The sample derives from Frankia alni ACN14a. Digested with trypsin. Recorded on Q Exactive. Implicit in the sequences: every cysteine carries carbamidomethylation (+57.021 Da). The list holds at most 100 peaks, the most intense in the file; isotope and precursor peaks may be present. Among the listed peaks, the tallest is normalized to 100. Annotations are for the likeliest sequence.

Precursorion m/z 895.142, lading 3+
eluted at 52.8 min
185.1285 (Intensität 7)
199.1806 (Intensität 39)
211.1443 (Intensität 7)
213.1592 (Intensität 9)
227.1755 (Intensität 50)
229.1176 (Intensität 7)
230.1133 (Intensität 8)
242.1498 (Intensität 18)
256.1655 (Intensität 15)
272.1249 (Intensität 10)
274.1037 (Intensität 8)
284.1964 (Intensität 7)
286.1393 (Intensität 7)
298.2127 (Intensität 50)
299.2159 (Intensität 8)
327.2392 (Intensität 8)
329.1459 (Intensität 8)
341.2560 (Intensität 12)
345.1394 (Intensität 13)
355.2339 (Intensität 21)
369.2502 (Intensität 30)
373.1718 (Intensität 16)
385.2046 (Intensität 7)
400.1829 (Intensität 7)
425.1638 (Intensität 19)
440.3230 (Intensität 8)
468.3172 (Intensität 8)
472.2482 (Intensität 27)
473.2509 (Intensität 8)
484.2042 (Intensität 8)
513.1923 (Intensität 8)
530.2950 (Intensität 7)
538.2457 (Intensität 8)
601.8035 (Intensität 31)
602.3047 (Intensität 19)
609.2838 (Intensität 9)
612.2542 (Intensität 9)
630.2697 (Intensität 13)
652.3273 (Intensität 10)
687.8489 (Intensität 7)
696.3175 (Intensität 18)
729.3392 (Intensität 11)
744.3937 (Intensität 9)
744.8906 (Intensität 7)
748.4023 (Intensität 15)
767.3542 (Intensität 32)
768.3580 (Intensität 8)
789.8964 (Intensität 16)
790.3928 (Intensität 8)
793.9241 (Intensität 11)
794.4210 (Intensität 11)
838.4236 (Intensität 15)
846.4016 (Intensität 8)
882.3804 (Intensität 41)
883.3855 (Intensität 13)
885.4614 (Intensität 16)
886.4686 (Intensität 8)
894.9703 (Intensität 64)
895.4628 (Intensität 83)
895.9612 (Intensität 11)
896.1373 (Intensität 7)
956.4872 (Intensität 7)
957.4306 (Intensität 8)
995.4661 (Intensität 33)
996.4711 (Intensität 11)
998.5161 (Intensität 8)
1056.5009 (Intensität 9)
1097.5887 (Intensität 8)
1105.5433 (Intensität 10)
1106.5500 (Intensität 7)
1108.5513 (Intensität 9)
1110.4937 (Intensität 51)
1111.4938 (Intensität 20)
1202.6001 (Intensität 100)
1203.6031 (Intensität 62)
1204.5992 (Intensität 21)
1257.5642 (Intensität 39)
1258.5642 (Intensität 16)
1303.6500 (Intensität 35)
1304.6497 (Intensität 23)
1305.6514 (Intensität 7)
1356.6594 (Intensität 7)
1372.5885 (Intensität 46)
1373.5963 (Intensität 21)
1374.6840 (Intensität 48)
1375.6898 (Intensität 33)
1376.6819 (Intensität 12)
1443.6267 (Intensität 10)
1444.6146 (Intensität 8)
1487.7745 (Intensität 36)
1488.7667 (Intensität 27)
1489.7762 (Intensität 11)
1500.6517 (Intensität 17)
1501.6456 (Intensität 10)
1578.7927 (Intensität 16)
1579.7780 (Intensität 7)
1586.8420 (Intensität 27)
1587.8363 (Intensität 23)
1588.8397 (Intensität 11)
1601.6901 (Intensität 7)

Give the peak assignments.
748.4023 is y8; 885.4614 is y9; 1105.5433 is y11; 1202.6001 is y12; 601.8035 is y12²⁺; 1303.6500 is y13; 652.3273 is y13²⁺; 1374.6840 is y14; 687.8489 is y14²⁺; 1487.7745 is y15; 744.3937 is y15²⁺; 1586.8420 is y16; 793.9241 is y16²⁺; 1108.5513 is y22²⁺; 227.1755 is b2; 298.2127 is b3; 369.2502 is b4; 468.3172 is b5; 998.5161 is b10; 1097.5887 is b11; 341.2560 is y3-H2O; 1356.6594 is y14-H2O; 199.1806 is a2; 440.3230 is a5; 185.1285 is int LA; 213.1592 is int VI; 229.1176 is int VE; 242.1498 is int AAV; 256.1655 is int LAA; 274.1037 is int SDA; 284.1964 is int VIA; 286.1393 is int DAV; 345.1394 is int EQS; 355.2339 is int LAAV; 373.1718 is int SDAV; 299.2159 is b3 iso1; 602.3047 is y12²⁺ iso1; 744.8906 is y15²⁺ iso1; 794.4210 is y16²⁺ iso1; 886.4686 is y9 iso1; 1106.5500 is y11 iso1; 1203.6031 is y12 iso1; 1204.5992 is y12 iso2; 1304.6497 is y13 iso1; 1305.6514 is y13 iso2; 1375.6898 is y14 iso1; 1376.6819 is y14 iso2; 1488.7667 is y15 iso1; 1489.7762 is y15 iso2; 1587.8363 is y16 iso1; 1588.8397 is y16 iso2

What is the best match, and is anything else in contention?
LLAAVEQSDAVVIATPGYHGGMSGLVK (0.99)

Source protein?
NADPH-dependent FMN reductase (Flavine mononucleotide reductase) (ssuE, Q0RE49), residues 60 to 86.